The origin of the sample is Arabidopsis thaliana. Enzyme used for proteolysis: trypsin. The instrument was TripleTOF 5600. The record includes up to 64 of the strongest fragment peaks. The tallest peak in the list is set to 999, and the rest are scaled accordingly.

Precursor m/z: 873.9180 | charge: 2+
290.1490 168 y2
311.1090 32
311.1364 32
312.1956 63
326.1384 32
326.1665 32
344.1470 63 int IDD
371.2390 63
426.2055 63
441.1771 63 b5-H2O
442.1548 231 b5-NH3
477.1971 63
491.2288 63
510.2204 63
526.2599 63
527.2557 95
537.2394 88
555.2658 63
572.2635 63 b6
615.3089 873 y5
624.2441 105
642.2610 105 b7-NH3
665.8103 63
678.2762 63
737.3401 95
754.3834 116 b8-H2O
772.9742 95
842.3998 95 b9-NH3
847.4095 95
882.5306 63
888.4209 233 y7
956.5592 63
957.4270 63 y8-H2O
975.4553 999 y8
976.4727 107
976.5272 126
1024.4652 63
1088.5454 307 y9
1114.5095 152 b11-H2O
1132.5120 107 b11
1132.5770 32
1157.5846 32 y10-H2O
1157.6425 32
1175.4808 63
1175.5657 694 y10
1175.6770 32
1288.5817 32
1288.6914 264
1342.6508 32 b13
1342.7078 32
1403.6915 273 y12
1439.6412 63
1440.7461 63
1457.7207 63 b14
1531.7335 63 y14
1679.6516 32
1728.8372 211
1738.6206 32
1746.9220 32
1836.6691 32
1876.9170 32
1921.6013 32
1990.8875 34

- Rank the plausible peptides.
  QSGADISISC[Carbamidomethyl]IPIDDR (high)

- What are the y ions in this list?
  y2, y5, y7, y8, y9, y10, y12 and y14.

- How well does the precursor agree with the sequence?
  m/z (calc) = 873.9200; error = -2.3 ppm.

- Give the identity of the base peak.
  The m/z 975.4553 peak is y8, meaning the last 8 residues (SCIPIDDR), charge 1+.